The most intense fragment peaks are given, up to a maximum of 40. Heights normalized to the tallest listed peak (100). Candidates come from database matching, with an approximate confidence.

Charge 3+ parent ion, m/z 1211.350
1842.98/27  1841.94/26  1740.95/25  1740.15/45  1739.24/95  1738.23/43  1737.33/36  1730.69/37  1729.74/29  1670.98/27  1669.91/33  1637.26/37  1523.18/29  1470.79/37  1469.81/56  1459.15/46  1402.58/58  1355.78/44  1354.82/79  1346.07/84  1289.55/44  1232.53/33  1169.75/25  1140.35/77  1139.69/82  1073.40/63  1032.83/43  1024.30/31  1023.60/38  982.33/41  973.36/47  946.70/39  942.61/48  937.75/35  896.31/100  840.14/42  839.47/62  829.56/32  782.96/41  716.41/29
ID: [TMTpro]-TIEELQNK[TMTpro]ILTATVDNANILLQIDNAR (confidence 99%)
Elemental formula: C146[13C]14H273N39[15N]4O51; Calculated mass: 3631.0442 Da; Cleavages seen: 16 of 26; Organism: Homo sapiens; Precursor neutral mass: 3631.028 Da; Residues whose order the peaks leave open: T1-K8, N16-A17, I23-D24, N25-A26
Identified fragments:
1842.98/27 [y17+i]  1841.94/26 [y17]  1740.95/25 [?]  1740.15/45 [?]  1739.24/95 [?]  1738.23/43 [?]  1737.33/36 [?]  1730.69/37 [?]  1729.74/29 [b26²⁺]  1670.98/27 [y15+i]  1669.91/33 [y15]  1637.26/37 [b24²⁺]  1523.18/29 [b22²⁺]  1470.79/37 [y13+i]  1469.81/56 [y13]  1459.15/46 [b21²⁺]  1402.58/58 [b20²⁺]  1355.78/44 [y12+i]  1354.82/79 [y12]  1346.07/84 [b19²⁺]  1289.55/44 [b18²⁺]  1232.53/33 [b17²⁺]  1169.75/25 [y10]  1140.35/77 [?]  1139.69/82 [b15²⁺]  1073.40/63 [?]  1032.83/43 [b13²⁺]  1024.30/31 [?]  1023.60/38 [?]  982.33/41 [b12²⁺]  973.36/47 [?]  946.70/39 [b11²⁺]  942.61/48 [y8]  937.75/35 [?]  896.31/100 [b10²⁺]  840.14/42 [?]  839.47/62 [b9²⁺]  829.56/32 [y7]  782.96/41 [b8²⁺]  716.41/29 [y6]

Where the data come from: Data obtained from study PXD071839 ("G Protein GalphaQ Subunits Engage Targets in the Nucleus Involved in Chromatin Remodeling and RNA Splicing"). The sample was sourced from Homo sapiens. Sample conditions: strain: HEK293A; material: cells; extract: streptavidin pulldown of biotinylated proteins; multiplexed conditions: Galphaq(Q209L)-TurboID, Galphaq(wild type)-TurboID, TurboID-CaaX control. The digestion used trypsin. The peptide ions were fragmented by CID; the mass spectrometer was Orbitrap Fusion. Expect fragment mass errors of up to 0.5 m/z.